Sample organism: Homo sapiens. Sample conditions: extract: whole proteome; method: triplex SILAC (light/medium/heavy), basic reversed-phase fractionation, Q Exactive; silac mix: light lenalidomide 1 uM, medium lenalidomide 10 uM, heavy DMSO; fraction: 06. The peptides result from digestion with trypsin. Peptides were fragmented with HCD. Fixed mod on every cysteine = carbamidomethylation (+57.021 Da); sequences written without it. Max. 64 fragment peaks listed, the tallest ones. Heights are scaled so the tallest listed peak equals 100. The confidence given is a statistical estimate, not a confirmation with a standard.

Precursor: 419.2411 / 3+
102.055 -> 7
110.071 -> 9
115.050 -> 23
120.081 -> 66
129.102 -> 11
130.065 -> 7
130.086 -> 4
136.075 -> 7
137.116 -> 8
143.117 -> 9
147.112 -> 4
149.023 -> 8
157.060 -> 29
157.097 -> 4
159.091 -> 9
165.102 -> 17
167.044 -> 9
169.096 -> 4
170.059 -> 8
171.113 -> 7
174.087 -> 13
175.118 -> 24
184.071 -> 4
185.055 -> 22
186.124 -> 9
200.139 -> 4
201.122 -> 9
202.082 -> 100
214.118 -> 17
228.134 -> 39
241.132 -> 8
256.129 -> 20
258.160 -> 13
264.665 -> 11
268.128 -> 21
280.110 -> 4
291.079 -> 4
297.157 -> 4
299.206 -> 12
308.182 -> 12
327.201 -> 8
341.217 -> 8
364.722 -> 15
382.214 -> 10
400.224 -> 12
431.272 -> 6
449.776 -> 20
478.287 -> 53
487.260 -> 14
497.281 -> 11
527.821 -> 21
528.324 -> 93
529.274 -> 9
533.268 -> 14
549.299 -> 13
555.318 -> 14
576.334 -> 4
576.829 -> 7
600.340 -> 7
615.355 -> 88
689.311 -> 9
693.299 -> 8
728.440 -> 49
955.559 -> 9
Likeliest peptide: SNVGGLLSPQRK
Conf.: very high
PTMs: none; Molecular formula: C53H94N18O17; Theoretical neutral mass: 1254.7044 Da; Matched intensity: 61%; Bond coverage: 8 of 11; Precursor neutral mass: 1254.701 Da
Peak assignments:
ion	m/z
b(2)	202.08
y(4)	528.32
y(5)	615.36
y(9)++	478.29
y(6)	728.44
int(GGL)	228.13
int(GG)	115.05
b(2)-NH3	185.06
y(10)++	527.82
y(8)++	449.78
int(NV)	214.12
y(6)++	364.72
a(2)	174.09
y(5)++	308.18
y(1)-H2O	129.10
y(4)++	264.67
int(NV-CO)	186.12
y(9)	955.56
int(GL-CO)	143.12
int(LS)	201.12
int(GGLL)	341.22
int(VGGL)	327.20
int(GL)	171.11
y(3)	431.27
b(2)-H2O	184.07
y(1)	147.11
y(1)-NH3	130.09
int(VG)	157.10
y(11)-NH3++	576.33